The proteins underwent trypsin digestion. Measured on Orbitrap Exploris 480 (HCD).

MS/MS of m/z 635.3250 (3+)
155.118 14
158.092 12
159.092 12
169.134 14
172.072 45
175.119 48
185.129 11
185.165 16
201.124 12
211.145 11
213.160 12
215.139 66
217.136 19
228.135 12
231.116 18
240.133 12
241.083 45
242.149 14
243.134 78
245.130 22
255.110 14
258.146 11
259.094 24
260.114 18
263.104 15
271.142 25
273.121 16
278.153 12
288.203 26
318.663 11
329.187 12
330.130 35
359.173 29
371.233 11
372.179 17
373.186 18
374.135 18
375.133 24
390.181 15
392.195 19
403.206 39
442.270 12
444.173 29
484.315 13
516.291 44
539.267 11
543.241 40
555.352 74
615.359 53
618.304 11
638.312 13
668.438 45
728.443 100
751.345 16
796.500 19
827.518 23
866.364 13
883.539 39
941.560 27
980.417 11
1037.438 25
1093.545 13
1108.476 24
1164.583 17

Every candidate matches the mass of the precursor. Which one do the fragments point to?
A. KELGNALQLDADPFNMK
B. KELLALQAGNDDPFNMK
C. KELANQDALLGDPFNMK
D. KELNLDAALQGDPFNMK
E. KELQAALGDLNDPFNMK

B, i.e. KELLALQAGNDDPFNMK.

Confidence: near certain
Ions assigned:
278.153,y2
392.195,y3
539.267,y4
318.663,y5++
751.345,y6
980.417,y8
1037.438,y9
1108.476,y10
258.146,b2
371.233,b3
484.315,b4
555.352,b5
668.438,b6
796.500,b7
240.133,b2-H2O
359.173,internal PFN